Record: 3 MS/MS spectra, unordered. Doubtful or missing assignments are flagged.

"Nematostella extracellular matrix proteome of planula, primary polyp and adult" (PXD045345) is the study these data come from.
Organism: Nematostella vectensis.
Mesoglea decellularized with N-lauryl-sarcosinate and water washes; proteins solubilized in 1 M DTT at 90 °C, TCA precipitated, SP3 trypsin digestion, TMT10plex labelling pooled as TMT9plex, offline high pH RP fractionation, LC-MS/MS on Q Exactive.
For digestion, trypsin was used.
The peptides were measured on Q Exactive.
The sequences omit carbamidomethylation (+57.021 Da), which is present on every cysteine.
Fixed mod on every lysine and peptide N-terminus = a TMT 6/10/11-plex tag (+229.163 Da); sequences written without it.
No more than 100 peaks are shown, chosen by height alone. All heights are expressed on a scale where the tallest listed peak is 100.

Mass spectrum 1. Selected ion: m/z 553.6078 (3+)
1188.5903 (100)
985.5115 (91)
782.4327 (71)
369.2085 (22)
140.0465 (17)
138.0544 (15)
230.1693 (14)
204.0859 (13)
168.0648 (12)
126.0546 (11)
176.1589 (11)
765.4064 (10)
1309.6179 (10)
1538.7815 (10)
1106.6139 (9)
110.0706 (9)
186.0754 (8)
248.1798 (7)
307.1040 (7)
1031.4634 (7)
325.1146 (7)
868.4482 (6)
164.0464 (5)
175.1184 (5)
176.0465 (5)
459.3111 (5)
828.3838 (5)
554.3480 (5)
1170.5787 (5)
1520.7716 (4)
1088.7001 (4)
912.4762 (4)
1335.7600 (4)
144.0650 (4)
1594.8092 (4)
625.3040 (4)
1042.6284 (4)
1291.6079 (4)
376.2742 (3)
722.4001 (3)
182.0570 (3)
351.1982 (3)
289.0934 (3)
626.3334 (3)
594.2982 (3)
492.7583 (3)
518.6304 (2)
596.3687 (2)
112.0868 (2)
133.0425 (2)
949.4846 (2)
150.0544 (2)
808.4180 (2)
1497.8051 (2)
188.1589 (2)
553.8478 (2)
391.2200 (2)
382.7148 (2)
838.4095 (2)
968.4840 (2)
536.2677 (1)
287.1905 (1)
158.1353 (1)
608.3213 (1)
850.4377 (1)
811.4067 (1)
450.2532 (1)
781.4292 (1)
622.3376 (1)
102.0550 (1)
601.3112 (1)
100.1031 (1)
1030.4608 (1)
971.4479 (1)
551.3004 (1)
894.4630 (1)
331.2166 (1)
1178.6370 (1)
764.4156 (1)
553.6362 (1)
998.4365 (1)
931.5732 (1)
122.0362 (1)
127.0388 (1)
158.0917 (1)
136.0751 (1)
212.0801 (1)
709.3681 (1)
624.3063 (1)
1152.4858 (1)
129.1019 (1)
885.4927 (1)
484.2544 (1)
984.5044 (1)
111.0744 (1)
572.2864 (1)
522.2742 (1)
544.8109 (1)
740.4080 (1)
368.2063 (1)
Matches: no peptide assigned
Measured neutral mass: 1657.802 Da

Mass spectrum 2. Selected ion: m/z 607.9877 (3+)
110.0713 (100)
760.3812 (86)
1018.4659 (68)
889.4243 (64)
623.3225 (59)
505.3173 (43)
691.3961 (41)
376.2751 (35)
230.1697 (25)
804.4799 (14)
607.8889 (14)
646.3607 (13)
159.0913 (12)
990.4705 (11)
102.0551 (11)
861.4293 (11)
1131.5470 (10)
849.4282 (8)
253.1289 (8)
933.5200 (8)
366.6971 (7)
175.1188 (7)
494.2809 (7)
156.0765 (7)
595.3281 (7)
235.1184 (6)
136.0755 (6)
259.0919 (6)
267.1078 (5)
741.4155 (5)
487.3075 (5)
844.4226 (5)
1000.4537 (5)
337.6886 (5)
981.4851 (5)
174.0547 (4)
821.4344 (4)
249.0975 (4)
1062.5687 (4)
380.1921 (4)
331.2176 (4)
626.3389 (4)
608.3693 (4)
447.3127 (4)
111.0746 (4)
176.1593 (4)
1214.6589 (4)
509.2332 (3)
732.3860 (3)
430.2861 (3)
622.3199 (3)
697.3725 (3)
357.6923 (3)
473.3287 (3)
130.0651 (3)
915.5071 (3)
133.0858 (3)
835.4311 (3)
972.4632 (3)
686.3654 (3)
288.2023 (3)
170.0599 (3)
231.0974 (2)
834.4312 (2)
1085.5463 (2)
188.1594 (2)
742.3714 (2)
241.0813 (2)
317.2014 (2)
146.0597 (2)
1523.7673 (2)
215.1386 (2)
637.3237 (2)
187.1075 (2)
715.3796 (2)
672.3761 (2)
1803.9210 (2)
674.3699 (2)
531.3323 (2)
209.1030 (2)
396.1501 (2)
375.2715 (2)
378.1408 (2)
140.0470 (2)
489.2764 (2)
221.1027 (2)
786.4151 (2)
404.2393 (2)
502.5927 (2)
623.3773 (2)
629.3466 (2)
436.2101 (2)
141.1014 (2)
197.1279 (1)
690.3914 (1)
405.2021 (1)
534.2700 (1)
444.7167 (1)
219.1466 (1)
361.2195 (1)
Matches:
- TYEHEELWEK (confidence 99%)
Monoisotopic mass: 1820.9351 Da
Bond coverage: 9 of 9
Species: Nematostella vectensis
Measured neutral mass: 1820.941 Da
Peak labels:
m/z 110.07: imm(H)
m/z 760.38: b4
m/z 1018.47: b6
m/z 889.42: b5
m/z 623.32: b3
m/z 505.32: y2
m/z 691.40: y3
m/z 376.28: y1
m/z 230.17: tag ion
m/z 804.48: y4
m/z 159.09: imm(W)
m/z 990.47: a6
m/z 102.06: imm(E)
m/z 861.43: a5
m/z 1131.55: b7
m/z 933.52: y5
m/z 494.28: b2
m/z 595.33: a3
m/z 136.08: imm(Y)
m/z 259.09: int(EE)
m/z 267.11: int(EH)
m/z 487.31: y2-H2O
m/z 1000.45: b6-H2O
m/z 337.69: y3-NH3(2+)
m/z 249.10: int(EH-H2O)
m/z 1062.57: y6
m/z 331.22: b1
m/z 111.07: imm(H) 13C
m/z 509.23: int(HEEL)
m/z 732.39: a4
m/z 915.51: y5-H2O
m/z 231.10: int(EE-CO)
m/z 742.37: b4-H2O
m/z 241.08: int(EE-H2O)
m/z 674.37: y3-NH3
m/z 396.15: int(EHE)
m/z 378.14: int(EHE-H2O)
m/z 436.21: b5-H2O(2+)

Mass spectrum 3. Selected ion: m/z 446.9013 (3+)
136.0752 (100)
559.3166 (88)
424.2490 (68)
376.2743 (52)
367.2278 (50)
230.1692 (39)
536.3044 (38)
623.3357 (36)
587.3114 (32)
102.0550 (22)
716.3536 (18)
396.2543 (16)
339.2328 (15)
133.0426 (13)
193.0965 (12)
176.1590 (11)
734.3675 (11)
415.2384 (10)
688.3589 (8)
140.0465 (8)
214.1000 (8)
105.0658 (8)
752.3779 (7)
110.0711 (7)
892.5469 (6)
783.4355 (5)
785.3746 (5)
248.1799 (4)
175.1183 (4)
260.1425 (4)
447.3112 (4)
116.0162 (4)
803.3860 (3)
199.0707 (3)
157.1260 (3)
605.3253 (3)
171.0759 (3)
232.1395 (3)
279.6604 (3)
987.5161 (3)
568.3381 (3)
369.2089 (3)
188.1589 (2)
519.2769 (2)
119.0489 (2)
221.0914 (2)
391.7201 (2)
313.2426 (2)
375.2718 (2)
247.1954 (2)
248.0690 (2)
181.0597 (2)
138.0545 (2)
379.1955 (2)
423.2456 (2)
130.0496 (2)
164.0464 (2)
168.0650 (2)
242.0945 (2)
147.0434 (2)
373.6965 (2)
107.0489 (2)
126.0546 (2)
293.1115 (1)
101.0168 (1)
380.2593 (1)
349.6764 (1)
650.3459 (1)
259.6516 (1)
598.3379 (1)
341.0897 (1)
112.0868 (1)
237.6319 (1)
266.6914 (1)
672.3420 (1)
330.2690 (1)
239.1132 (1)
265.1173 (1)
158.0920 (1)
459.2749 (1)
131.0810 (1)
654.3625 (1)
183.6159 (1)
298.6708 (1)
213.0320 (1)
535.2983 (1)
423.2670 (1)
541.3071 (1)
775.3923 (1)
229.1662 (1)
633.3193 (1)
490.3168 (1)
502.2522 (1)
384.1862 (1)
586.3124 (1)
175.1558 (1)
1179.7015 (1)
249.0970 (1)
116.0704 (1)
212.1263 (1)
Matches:
- HGYESCK (confidence 95%)
Monoisotopic mass: 1337.6804 Da
Bond coverage: 6 of 6
Species: Nematostella vectensis
Measured neutral mass: 1337.682 Da
Peak labels:
m/z 136.08: imm(Y)
m/z 559.32: a3
m/z 424.25: b2
m/z 376.27: y1
m/z 367.23: b1
m/z 230.17: tag ion
m/z 536.30: y2
m/z 623.34: y3
m/z 587.31: b3
m/z 102.06: imm(E)
m/z 716.35: b4
m/z 396.25: a2
m/z 339.23: a1
m/z 133.04: imm(C(cam))
m/z 193.10: int(GY-CO)
m/z 734.37: y4-H2O
m/z 688.36: a4
m/z 752.38: y4
m/z 110.07: imm(H)
m/z 785.37: b5-H2O
m/z 260.14: y2-NH3(2+)
m/z 803.39: b5
m/z 605.33: y3-H2O
m/z 519.28: y2-NH3
m/z 221.09: int(GY)
m/z 248.07: int(SC)
m/z 293.11: int(YE)
m/z 349.68: b4-H2O(2+)
m/z 265.12: int(YE-CO)
m/z 775.39: a5